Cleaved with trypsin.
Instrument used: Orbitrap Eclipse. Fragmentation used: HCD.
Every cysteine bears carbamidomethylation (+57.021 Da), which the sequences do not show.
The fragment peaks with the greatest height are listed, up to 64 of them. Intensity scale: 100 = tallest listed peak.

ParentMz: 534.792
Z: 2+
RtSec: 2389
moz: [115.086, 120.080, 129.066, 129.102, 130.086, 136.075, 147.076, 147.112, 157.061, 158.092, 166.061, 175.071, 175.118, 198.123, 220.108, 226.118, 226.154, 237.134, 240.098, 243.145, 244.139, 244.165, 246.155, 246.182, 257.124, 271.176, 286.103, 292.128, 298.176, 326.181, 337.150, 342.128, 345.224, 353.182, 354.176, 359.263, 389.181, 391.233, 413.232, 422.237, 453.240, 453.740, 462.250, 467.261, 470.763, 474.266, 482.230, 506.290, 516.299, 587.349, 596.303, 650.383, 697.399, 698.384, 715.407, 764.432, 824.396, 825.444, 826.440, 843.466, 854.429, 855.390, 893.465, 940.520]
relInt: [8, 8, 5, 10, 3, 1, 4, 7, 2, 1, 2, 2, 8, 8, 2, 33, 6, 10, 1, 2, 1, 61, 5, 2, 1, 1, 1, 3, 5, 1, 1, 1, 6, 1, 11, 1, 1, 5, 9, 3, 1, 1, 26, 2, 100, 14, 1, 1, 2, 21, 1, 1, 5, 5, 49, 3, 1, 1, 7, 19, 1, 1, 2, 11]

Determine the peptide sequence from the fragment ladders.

For precursor m/z 534.792 and charge 2+: neutral mass 1067.569 Da.

From a start of water plus a proton (19.018), the y ions read from the C-terminal end:
y1 175.118: +156.100 = R
y2 246.155: +71.037 = A
y3 345.224: +99.069 = V
y4 474.266: +129.042 = E
y5 587.349: +113.083 = L/I
y6 715.407: +128.058 = Q
y7 843.466: +128.059 = Q
y8 940.520: +97.054 = P
Interval from the last y ion to the full peptide (MH+): 128.06 = a gap that could be Q, or A + G

b ladder from the N-terminus, baseline proton = 1.007:
b? 129.066: +128.059 = a gap that could be Q, or A + G
b? 226.118: +97.052 = P
b? 354.176: +128.058 = Q
b? 482.230: +128.054 = Q

What the steps support is [128.059]PQQLEVAR; they leave the rest open. Leu and Ile weigh the same, so both are written L.

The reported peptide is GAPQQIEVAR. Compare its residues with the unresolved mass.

Gap 128.059 -> GA (128.059)
The whole peptide comes to 1067.572 Da, against 1067.569 measured.

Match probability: 99%
Ion assignments:
  129.066 b2
  158.092 y1-NH3
  175.118 y1
  198.123 a3
  226.118 b3
  246.155 y2
  257.124 internal QQ
  326.181 a4
  337.150 b4-NH3
  345.224 y3
  354.176 b4
  413.232 y7-H2O 2+
  422.237 y7 2+
  462.250 y8-NH3 2+
  467.261 internal PQQI
  470.763 y8 2+
  474.266 y4
  482.230 b5
  587.349 y5
  596.303 internal PQQIE
  697.399 y6-H2O
  698.384 y6-NH3
  715.407 y6
  826.440 y7-NH3
  843.466 y7
  940.520 y8